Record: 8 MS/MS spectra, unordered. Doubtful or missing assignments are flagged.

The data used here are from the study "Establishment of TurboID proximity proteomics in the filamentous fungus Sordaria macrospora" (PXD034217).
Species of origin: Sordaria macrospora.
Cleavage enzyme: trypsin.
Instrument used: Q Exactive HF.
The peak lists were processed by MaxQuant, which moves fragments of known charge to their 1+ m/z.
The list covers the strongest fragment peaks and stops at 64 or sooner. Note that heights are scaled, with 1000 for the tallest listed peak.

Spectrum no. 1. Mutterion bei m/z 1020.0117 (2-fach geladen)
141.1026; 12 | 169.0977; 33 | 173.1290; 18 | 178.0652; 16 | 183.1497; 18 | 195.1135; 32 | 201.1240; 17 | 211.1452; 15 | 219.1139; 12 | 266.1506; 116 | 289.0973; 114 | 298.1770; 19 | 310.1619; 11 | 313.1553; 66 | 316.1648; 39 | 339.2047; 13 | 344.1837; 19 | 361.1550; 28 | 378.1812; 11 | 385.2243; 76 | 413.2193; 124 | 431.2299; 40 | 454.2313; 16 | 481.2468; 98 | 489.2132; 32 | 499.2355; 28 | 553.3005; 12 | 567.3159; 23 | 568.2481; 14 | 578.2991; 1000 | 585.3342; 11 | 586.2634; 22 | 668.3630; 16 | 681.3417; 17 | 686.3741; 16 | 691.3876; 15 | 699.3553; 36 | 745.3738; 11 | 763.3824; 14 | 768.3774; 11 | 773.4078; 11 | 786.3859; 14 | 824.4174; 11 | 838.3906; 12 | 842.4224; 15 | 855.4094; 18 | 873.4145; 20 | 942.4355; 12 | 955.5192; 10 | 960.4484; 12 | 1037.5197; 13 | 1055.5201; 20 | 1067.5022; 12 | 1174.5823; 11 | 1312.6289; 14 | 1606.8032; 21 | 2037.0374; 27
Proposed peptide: SIC(cam)QPISSSITSSLPPAFF, probability 0.99
Precursor mass error: +0.4 ppm
Source protein: Uncharacterized protein (SMACR_06411, A0A8S8ZEP7)
Position in protein: 189-207
Protein's organism: Sordaria macrospora
Ions assigned:
m/z 141.10: internal PA-CO
m/z 169.10: internal PA
m/z 173.13: a2
m/z 183.15: internal PI-CO
m/z 195.11: internal PP
m/z 201.12: b2
m/z 211.15: internal PI
m/z 219.11: internal AF
m/z 266.15: internal PPA
m/z 289.10: internal C(cam)Q
m/z 298.18: internal PIS
m/z 313.16: y2
m/z 316.16: internal PAF
m/z 339.20: internal QPI
m/z 361.16: b3
m/z 413.22: internal PPAF
m/z 481.25: y4
m/z 489.21: b4
m/z 499.24: internal IC(cam)QP
m/z 578.30: y5
m/z 586.26: b5
m/z 681.34: b6-H2O
m/z 691.39: y6
m/z 699.36: b6
m/z 768.38: b7-H2O
m/z 786.39: b7
m/z 855.41: b8-H2O
m/z 873.41: b8
m/z 942.44: b9-H2O
m/z 960.45: b9
m/z 1055.52: b10-H2O
m/z 1174.58: b11

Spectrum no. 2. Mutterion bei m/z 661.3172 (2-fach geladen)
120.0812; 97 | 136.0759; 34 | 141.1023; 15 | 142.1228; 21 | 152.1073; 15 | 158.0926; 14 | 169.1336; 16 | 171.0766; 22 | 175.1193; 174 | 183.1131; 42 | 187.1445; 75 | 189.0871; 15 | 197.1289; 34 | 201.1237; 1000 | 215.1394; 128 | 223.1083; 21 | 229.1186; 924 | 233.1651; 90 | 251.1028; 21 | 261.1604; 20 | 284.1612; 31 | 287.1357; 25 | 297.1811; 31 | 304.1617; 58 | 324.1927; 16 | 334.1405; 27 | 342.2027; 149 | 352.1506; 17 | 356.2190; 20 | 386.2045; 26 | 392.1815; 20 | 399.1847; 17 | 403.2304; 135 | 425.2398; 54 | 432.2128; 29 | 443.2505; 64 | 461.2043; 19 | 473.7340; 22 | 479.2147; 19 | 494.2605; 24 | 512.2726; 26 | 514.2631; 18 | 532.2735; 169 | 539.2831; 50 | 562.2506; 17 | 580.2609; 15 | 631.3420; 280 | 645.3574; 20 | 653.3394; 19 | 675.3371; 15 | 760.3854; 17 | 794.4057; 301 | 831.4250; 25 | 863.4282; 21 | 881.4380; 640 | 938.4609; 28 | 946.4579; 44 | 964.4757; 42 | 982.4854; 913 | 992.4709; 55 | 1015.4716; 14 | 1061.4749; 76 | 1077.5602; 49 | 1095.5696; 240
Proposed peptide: FLDDADELLS(fo)R, probability 0.30; or FLDDADLELS(fo)R, probability 0.05; or another sequence or form, probability 0.65
These differ by one swap of neighbours.
Ions assigned, taking the likeliest candidate:
m/z 120.08: imm(F)
m/z 158.09: y1-NH3
m/z 175.12: y1
m/z 233.17: a2
m/z 261.16: b2
m/z 386.20: y3-NH3
m/z 403.23: y3
m/z 473.73: y8²⁺
m/z 562.25: b5
m/z 645.36: y5
m/z 760.39: y6
m/z 831.43: y7
m/z 946.46: y8
m/z 1061.47: y9

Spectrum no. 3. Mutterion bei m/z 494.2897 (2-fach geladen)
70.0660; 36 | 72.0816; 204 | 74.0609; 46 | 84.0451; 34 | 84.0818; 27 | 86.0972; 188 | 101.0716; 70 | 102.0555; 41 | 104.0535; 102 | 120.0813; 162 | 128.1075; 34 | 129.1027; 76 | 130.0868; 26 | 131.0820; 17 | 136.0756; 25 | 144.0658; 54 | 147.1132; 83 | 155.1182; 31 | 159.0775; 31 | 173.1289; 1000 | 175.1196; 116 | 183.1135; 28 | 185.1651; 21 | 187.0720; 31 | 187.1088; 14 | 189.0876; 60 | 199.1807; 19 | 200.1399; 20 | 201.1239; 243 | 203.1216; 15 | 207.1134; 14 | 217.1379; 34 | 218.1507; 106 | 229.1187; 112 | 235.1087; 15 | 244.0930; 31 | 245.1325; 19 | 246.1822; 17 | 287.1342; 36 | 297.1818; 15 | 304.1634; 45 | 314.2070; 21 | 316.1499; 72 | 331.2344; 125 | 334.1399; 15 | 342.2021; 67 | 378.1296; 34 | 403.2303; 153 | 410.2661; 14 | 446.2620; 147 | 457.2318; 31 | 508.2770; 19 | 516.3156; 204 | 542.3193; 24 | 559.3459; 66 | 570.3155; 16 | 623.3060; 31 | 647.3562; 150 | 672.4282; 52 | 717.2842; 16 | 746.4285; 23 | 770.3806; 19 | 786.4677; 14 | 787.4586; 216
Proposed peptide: TVDLLN(deam)IAK, probability 0.99
Precursor mass error: +0.0 ppm
Source protein: Pyruvate carboxylase (SMACR_05967, A0A8S8ZUM7)
Position in protein: 557-565
Protein's organism: Sordaria macrospora
Ions assigned:
m/z 72.08: imm(V)
m/z 74.06: a1
m/z 84.08: imm(K-NH3)
m/z 86.10: imm(L/I)
m/z 129.10: y1-H2O
m/z 130.09: y1-NH3
m/z 147.11: y1
m/z 173.13: a2
m/z 183.11: b2-H2O
m/z 200.14: y2-H2O
m/z 201.12: b2
m/z 218.15: y2
m/z 229.12: internal DL
m/z 314.21: y3-NH3
m/z 316.15: b3
m/z 331.23: y3
m/z 342.20: internal DLL
m/z 446.26: y4
m/z 457.23: internal DLLN(deam)
m/z 542.32: b5
m/z 559.35: y5
m/z 672.43: y6
m/z 787.46: y7

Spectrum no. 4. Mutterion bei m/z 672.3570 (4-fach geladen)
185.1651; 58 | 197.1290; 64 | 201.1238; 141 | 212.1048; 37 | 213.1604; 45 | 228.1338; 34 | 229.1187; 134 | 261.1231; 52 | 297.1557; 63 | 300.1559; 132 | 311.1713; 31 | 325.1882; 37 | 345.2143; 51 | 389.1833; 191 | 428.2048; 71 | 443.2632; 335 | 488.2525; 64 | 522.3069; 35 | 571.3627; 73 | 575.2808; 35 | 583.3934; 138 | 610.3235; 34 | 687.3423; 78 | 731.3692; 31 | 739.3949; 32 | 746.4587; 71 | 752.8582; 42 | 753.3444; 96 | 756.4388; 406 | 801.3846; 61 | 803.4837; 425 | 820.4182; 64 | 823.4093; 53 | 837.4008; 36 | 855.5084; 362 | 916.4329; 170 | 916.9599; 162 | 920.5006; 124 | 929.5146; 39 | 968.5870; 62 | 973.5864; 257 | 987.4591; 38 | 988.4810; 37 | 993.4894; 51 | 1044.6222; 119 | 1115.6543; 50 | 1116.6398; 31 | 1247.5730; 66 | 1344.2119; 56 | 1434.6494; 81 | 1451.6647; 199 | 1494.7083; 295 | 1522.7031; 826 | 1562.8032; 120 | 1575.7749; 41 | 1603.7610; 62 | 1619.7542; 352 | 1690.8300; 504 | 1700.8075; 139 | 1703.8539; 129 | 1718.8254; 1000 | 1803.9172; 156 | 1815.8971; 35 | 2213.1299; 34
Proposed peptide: QAQPFLGQLPEFGAPVIVGQKPAQK, carrying a calcium ion in place of two protons (+37.947 Da) at an undetermined site, probability 0.40; or another sequence or form, probability 0.60
Ions assigned:
m/z 185.17: internal VI-CO
m/z 197.13: internal PV
m/z 213.16: internal VI
m/z 297.16: internal AQP
m/z 325.19: internal GAPV
m/z 443.26: y4
m/z 571.36: y5
m/z 756.44: y7
m/z 855.51: y8
m/z 968.59: y9
m/z 1247.57: b11
m/z 1434.65: b13-NH3
m/z 1451.66: b13
m/z 1494.71: a14
m/z 1522.70: b14
m/z 1619.75: b15
m/z 1690.83: a16
m/z 1700.81: b16-H2O
m/z 1718.83: b16

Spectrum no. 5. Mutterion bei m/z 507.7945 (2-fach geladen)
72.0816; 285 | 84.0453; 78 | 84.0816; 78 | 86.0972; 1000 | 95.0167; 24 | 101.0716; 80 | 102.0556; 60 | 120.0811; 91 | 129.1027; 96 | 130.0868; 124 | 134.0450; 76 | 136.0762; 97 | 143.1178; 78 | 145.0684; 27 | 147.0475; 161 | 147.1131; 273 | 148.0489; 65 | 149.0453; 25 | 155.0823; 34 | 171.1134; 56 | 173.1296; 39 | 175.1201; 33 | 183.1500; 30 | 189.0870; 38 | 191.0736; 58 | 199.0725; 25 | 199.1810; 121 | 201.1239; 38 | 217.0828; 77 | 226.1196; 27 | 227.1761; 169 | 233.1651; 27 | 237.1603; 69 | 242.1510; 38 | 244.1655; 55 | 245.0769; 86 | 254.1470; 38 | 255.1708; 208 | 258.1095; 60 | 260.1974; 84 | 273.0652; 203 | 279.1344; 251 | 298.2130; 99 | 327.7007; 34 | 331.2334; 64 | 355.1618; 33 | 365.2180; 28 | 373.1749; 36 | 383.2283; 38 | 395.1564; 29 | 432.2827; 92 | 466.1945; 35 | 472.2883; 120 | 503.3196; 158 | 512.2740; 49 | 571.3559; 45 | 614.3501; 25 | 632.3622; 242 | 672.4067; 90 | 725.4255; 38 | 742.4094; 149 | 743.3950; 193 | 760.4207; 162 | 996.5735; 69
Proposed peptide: (fo)-LLQEATAIK, probability 0.80; or another sequence or form, probability 0.20
Ions assigned:
m/z 84.05: imm(E-H2O)
m/z 84.08: imm(K-NH3)
m/z 86.10: imm(L/I)
m/z 101.07: imm(Q)
m/z 102.06: imm(E)
m/z 129.10: y1-H2O
m/z 130.09: y1-NH3
m/z 147.11: y1
m/z 227.18: a2
m/z 237.16: b2-H2O
m/z 242.15: internal LQ
m/z 255.17: b2
m/z 258.11: internal QE
m/z 260.20: y2
m/z 331.23: y3
m/z 365.22: b3-H2O
m/z 373.17: internal EATA
m/z 383.23: b3
m/z 432.28: y4
m/z 503.32: y5
m/z 512.27: b4
m/z 614.35: y6-H2O
m/z 632.36: y6
m/z 742.41: y7-H2O
m/z 743.40: y7-NH3
m/z 760.42: y7

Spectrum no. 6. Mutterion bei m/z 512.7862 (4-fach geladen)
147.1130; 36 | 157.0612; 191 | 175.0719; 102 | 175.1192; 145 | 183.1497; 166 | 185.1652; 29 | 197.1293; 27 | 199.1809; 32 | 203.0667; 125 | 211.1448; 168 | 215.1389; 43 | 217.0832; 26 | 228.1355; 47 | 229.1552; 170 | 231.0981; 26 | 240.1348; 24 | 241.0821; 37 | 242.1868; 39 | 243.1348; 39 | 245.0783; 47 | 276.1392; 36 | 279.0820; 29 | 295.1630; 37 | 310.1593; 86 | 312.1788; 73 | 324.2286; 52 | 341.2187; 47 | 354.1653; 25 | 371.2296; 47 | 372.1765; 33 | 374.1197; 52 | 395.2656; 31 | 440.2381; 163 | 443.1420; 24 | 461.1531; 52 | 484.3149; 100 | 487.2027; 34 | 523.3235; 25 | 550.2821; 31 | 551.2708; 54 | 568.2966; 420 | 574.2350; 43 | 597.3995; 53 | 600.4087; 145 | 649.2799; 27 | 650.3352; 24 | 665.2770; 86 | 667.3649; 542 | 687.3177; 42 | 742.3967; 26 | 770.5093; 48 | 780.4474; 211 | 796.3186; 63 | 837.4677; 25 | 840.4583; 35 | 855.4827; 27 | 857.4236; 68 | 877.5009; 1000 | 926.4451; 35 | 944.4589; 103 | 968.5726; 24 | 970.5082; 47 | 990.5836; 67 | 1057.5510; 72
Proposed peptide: SDEEILKEILPLVQQHR at M+1, probability 0.99
Source protein: Biotin carboxylase (SMACR_09567, A0A8S8ZG96)
Position in protein: 1252-1268
Protein's organism: Sordaria macrospora
Ions assigned:
m/z 175.07: a2
m/z 175.12: y1
m/z 183.15: internal LP-CO
m/z 203.07: b2
m/z 211.14: internal LP
m/z 215.14: internal EI-CO
m/z 217.08: internal DE-CO
m/z 228.14: internal VQ
m/z 242.19: internal LK
m/z 243.13: internal EI
m/z 245.08: internal DE
m/z 276.14: y4-NH3²⁺
m/z 312.18: y2
m/z 324.23: internal ILP
m/z 341.22: internal LVQ
m/z 354.17: internal EEI-H2O
m/z 371.23: internal LKE
m/z 372.18: internal EEI
m/z 374.12: internal DEE
m/z 440.24: y3
m/z 443.14: b4-H2O
m/z 461.15: b4
m/z 484.31: internal EILK
m/z 487.20: internal DEEI
m/z 550.28: y4-H2O
m/z 551.27: y4-NH3
m/z 568.30: y4
m/z 574.24: b5
m/z 650.34: y5-NH3
m/z 667.36: y5
m/z 687.32: b6
m/z 780.45: y6
m/z 877.50: y7
m/z 926.45: b8-H2O
m/z 944.46: b8
m/z 990.58: y8
m/z 1057.55: b9

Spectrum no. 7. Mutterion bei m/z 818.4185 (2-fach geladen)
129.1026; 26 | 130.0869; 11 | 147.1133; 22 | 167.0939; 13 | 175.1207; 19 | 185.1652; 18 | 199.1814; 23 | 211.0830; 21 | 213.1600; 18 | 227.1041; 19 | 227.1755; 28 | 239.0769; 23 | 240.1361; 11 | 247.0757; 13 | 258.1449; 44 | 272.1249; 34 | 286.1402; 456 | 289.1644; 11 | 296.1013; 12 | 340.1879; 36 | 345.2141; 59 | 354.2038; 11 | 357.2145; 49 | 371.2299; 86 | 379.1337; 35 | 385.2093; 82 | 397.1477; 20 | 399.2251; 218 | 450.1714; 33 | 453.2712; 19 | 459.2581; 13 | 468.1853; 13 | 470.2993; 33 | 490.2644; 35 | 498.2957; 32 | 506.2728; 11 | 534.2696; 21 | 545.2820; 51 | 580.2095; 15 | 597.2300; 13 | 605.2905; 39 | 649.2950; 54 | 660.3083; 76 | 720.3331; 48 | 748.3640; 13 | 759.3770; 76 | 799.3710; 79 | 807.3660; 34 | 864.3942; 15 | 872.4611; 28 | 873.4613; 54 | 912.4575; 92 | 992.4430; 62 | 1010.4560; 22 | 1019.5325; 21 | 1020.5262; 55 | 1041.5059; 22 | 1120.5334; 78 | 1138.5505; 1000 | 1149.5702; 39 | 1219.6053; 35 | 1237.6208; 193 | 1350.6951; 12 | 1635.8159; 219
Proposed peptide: GDIIVPELH(cam)DASGQK, probability 0.75; or another sequence or form, probability 0.25
Ions assigned:
m/z 129.10: y1-H2O
m/z 130.09: y1-NH3
m/z 147.11: y1
m/z 185.17: internal IV-CO
m/z 199.18: internal II-CO
m/z 213.16: internal IV
m/z 227.10: internal PE
m/z 227.18: internal II
m/z 258.14: a3
m/z 286.14: b3
m/z 340.19: internal PEL
m/z 371.23: a4
m/z 399.23: b4
m/z 468.19: internal H(cam)DAS
m/z 470.30: a5
m/z 490.26: y5
m/z 498.30: b5
m/z 534.27: internal PELH(cam)
m/z 605.29: y6
m/z 649.30: internal PELH(cam)D
m/z 720.33: internal PELH(cam)DA
m/z 799.37: y7
m/z 912.46: y8
m/z 1041.51: y9
m/z 1120.53: y10-H2O
m/z 1138.55: y10
m/z 1219.61: y11-H2O
m/z 1237.62: y11
m/z 1350.70: y12

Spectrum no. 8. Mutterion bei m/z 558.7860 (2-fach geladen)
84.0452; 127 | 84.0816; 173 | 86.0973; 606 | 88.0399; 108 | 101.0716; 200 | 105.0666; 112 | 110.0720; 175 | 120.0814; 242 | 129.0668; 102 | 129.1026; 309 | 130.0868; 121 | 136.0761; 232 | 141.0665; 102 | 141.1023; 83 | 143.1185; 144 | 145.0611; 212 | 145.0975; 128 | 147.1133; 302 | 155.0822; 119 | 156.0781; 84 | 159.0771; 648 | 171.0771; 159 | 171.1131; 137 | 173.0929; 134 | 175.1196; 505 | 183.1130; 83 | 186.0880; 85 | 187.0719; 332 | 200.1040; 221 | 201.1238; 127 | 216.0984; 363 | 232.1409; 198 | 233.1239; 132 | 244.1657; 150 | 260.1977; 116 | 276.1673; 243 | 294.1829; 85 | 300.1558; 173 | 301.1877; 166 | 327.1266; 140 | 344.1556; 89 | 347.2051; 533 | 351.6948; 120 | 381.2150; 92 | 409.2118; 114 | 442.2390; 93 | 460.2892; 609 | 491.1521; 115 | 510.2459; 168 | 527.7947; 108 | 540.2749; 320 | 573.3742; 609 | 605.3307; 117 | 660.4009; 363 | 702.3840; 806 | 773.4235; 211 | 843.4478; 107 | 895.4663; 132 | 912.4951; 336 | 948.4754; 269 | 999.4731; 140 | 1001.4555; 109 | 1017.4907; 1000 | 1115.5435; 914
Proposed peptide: SGAQAPPDVFK, probability 0.99
Precursor mass error: -3.3 ppm
Source protein: BPL/LPL catalytic domain-containing protein (SMACR_00725, A0A8S9A2F1)
Position in protein: 163-173
Protein's organism: Sordaria macrospora
Ions assigned:
m/z 84.05: imm(Q-NH3)
m/z 84.08: imm(K-NH3)
m/z 88.04: imm(D)
m/z 101.07: imm(Q)
m/z 120.08: imm(F)
m/z 129.10: y1-H2O
m/z 130.09: y1-NH3
m/z 145.06: b2
m/z 147.11: y1
m/z 216.10: b3
m/z 294.18: y2
m/z 327.13: b4-NH3
m/z 344.16: b4
m/z 351.69: y6²⁺
m/z 442.24: y8-H2O²⁺
m/z 605.33: y5
m/z 702.38: y6
m/z 773.42: y7